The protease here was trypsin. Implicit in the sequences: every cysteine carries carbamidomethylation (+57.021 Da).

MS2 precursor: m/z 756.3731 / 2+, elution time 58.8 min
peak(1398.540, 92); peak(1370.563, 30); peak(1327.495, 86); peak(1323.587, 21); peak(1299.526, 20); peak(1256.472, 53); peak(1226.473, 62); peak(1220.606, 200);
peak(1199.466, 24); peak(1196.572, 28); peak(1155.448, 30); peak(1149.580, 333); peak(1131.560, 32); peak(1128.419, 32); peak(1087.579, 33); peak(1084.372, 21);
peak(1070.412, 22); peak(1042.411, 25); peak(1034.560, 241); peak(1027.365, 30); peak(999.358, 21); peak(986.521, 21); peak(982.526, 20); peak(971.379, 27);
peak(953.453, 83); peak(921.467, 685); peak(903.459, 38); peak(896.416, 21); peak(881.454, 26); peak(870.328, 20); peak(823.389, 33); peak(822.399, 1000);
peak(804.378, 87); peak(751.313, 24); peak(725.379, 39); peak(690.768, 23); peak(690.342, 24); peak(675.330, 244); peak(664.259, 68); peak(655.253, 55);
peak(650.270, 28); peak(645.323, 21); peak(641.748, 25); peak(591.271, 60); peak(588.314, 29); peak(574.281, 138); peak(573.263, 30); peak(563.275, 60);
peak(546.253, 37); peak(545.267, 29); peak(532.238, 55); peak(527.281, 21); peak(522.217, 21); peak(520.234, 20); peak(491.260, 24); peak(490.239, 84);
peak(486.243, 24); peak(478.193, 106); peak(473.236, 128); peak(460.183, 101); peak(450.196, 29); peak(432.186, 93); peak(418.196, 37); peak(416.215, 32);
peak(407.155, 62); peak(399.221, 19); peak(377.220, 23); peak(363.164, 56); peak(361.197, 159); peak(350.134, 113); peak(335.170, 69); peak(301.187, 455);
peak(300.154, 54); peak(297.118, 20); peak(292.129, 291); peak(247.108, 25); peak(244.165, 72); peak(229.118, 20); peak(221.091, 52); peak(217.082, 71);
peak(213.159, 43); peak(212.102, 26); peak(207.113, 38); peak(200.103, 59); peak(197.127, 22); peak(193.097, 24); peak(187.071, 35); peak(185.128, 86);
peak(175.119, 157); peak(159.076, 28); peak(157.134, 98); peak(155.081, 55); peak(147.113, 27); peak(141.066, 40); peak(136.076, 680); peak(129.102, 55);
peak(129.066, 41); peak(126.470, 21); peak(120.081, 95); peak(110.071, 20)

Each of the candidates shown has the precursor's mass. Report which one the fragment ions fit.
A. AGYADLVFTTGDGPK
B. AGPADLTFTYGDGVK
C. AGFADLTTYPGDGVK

Answer: A, AGYADLVFTTGDGPK. Matches among the b and y ions: 18 for A, 2 for B and 2 for C.

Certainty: 0.99
Ion assignments:
- 120.081: Imm-F
- 129.066: b2+
- 129.102: y1-H2O+
- 136.076: Imm-Y
- 141.066: int(TG-H2O)
- 147.113: y1+
- 155.081: int(GP)
- 159.076: int(TG)
- 187.071: int(AD)
- 193.097: int(GY-CO)
- 213.159: int(LV)
- 221.091: int(GY)
- 229.118: int(DL)
- 244.165: y2+
- 292.129: b3+
- 300.154: int(ADL)
- 301.187: y3+
- 335.170: a4+
- 350.134: int(YAD)
- 363.164: b4+
- 399.221: int(ADLV)
- 407.155: int(GYAD)
- 416.215: y4+
- 450.196: a5+
- 460.183: b5-H2O+
- 473.236: y5+
- 478.193: b5+
- 573.263: b6-H2O+
- 574.281: y6+
- 591.271: b6+
- 675.330: y7+
- 690.342: b7+
- 804.378: y8-H2O+
- 822.399: y8+
- 903.459: y9-H2O+
- 921.467: y9+
- 1034.560: y10+
- 1131.560: y11-H2O+
- 1149.580: y11+
- 1220.606: y12+